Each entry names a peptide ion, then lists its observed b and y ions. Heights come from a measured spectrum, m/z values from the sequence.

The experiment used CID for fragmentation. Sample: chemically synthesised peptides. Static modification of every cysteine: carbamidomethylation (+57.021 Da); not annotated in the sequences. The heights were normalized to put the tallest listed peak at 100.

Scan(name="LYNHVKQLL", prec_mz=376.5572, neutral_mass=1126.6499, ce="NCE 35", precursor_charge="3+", MZ=np.array([132.102,245.186,264.632,277.155,300.708,314.166,369.237,426.259,442.243,498.785,501.340,507.790,528.257,600.408,627.325]), relInt=np.array([4.0,1.0,2.0,5.0,5.0,1.0,3.0,47.0,10.0,23.0,5.0,100.0,2.0,3.0,1.0]), assignment=["y1","y2","b4 2+","b2","y5 2+","b5 2+","y6 2+","y7 2+","b7 2+","b8 2+","y4","y8 2+","b4","y5","b5"])

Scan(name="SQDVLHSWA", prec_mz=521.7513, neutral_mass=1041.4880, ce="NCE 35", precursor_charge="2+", MZ=np.array([216.098,250.616,276.134,331.125,356.692,363.166,384.188,414.206,430.193,477.227,478.235,500.225,543.277,613.309,680.336,712.378,767.368,827.405,953.448]), relInt=np.array([27.0,1.0,4.0,17.0,1.0,5.0,1.0,2.0,14.0,100.0,37.0,29.0,7.0,24.0,13.0,14.0,8.0,73.0,3.0]), assignment=["b2","y4 2+","y2","b3","y6 2+","y3","b7 2+","y7 2+","b4","b8 2+","y8 2+","y4","b5","y5","b6","y6","b7","y7","b8"])

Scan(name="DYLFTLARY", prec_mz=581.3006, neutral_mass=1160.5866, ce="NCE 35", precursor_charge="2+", MZ=np.array([182.081,261.655,279.098,338.182,392.182,409.219,442.255,490.764,522.303,523.787,539.250,623.351,640.298,753.382,770.420,824.419,883.504,980.520]), relInt=np.array([28.0,1.0,54.0,29.0,58.0,60.0,12.0,98.0,36.0,8.0,50.0,82.0,20.0,30.0,100.0,17.0,44.0,100.0]), assignment=["y1","y4 2+","b2","y2","b3","y3","y7 2+","b8 2+","y4","y8 2+","b4","y5","b5","b6","y6","b7","y7","b8"])

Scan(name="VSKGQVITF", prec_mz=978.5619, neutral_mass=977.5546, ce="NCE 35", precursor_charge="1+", MZ=np.array([372.224,380.218,500.283,599.351,607.345,664.366,712.435,792.461,813.483,879.493]), relInt=np.array([2.0,2.0,15.0,42.0,1.0,3.0,100.0,29.0,65.0,5.0]), assignment=["b4","y3","b5","b6","y5","y6","b7","y7","b8","y8"])

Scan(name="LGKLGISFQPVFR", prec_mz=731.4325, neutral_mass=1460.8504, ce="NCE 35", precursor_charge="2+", MZ=np.array([299.208,322.187,397.221,412.292,421.256,469.313,497.279,518.309,582.397,646.367,669.429,674.890,793.436,816.498,880.468,944.556,993.552,1050.573,1140.678,1163.657,1287.746]), relInt=np.array([8.0,3.0,1.0,30.0,1.0,11.0,2.0,36.0,43.0,53.0,14.0,10.0,27.0,11.0,100.0,27.0,21.0,89.0,3.0,40.0,6.0]), assignment=["b3","y2","y6 2+","b4","y3","b5","y8 2+","y4","b6","y5","b7","y12 2+","y6","b8","y7","b9","y8","y9","b11","y10","b12"])

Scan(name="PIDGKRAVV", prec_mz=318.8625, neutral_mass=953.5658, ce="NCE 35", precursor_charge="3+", MZ=np.array([118.086,211.144,217.155,286.698,288.192,315.208,326.171,334.198,369.716,372.722,419.251,429.264,444.293,629.409]), relInt=np.array([16.0,15.0,4.0,3.0,2.0,3.0,70.0,2.0,7.0,53.0,43.0,100.0,10.0,1.0]), assignment=["y1","b2","y2","y5 2+","y3","y6 2+","b3","b6 2+","b7 2+","y7 2+","b8 2+","y8 2+","y4","y6"])

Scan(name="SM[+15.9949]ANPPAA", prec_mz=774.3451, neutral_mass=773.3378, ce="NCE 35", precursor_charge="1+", MZ=np.array([258.145,355.198,420.155,469.241,517.208,540.278,614.260,685.297]), relInt=np.array([4.0,100.0,3.0,6.0,7.0,5.0,2.0,21.0]), assignment=["y3","y4","b4","y5","b5","y6","b6","b7"])

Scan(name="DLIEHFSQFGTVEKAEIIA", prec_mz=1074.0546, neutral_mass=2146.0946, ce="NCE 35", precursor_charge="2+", MZ=np.array([471.245,608.304,638.304,644.398,687.838,696.872,752.359,755.372,770.406,773.440,816.407,838.936,842.404,851.925,872.509,903.457,916.447,959.999,970.463,973.556,1016.541,1029.531,1030.578,1117.531,1174.553,1177.646,1275.600,1305.705,1374.669,1392.737,1503.711,1539.805,1631.806,1676.864]), relInt=np.array([2.0,7.0,2.0,5.0,1.0,1.0,2.0,14.0,2.0,5.0,5.0,6.0,15.0,10.0,7.0,4.0,72.0,9.0,22.0,100.0,12.0,90.0,11.0,30.0,10.0,6.0,13.0,3.0,20.0,9.0,33.0,5.0,5.0,2.0]), assignment=["b4","b5","b11 2+","y6","b12 2+","y13 2+","b13 2+","b6","y14 2+","y7","b14 2+","y15 2+","b7","b15 2+","y8","y16 2+","b16 2+","y17 2+","b8","y9","y18 2+","b18 2+","y10","b9","b10","y11","b11","y12","b12","y13","b13","y14","b14","y15"])

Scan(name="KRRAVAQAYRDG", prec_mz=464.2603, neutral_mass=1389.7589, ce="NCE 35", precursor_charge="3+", MZ=np.array([191.066,221.156,255.619,256.674,285.203,306.209,341.727,347.167,390.685,405.756,440.220,441.304,510.231,512.342,522.807,553.789,581.268,611.410,709.326,780.363,879.432,950.469]), relInt=np.array([12.9,9.7,6.5,9.7,9.7,9.7,29.0,16.1,6.5,29.0,6.5,54.9,54.9,6.5,51.6,51.6,100.0,3.2,45.2,22.6,9.7,9.7]), assignment=["y2","b3 2+","y4 2+","b4 2+","b2","b5 2+","b6 2+","y3","y7 2+","b7 2+","y8 2+","b3","y4","b4","b9 2+","y10 2+","y5","b5","y6","y7","y8","y9"])

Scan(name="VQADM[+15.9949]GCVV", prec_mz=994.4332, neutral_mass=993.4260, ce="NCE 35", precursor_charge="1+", MZ=np.array([561.234,581.242,618.255,696.269,767.306,778.286,877.354,895.365]), relInt=np.array([6.0,8.0,5.0,12.0,30.0,30.0,100.0,3.0]), assignment=["b5","y5","b6","y6","y7","b7","b8","y8"])

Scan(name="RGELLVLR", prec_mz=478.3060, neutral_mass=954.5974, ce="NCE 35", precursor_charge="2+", MZ=np.array([175.119,214.130,228.632,285.174,288.203,334.708,343.172,371.745,387.271,456.257,500.355,569.341,613.440,668.409,742.482,781.493,799.504]), relInt=np.array([71.0,4.0,3.0,1.0,9.0,2.0,29.0,2.0,11.0,25.0,15.0,49.0,46.0,100.0,14.0,86.0,58.0]), assignment=["y1","b2","b4 2+","b5 2+","y2","b6 2+","b3","y6 2+","y3","b4","y4","b5","y5","b6","y6","b7","y7"])

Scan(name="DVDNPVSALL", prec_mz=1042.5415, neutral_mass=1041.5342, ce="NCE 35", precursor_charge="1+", MZ=np.array([599.376,640.294,713.419,727.326,798.363,828.446,911.447]), relInt=np.array([6.0,7.0,2.0,4.0,33.0,1.0,100.0]), assignment=["y6","b6","y7","b7","b8","y8","b9"])

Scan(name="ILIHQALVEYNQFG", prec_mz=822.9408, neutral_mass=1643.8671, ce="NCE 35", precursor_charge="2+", MZ=np.array([351.166,465.209,590.840,605.377,628.273,647.861,653.315,676.414,709.857,711.891,757.315,785.425,789.498,856.384,888.567,969.468,1017.609,1180.672,1294.715,1422.774]), relInt=np.array([4.7,11.6,2.3,4.7,16.3,9.3,51.2,11.6,4.7,65.1,41.9,86.0,25.6,11.6,100.0,4.7,44.2,30.2,11.6,7.0]), assignment=["y3","y4","b10 2+","b5","y5","b11 2+","y11 2+","b6","y12 2+","b12 2+","y6","b13 2+","b7","y7","b8","y8","b9","b10","b11","b12"])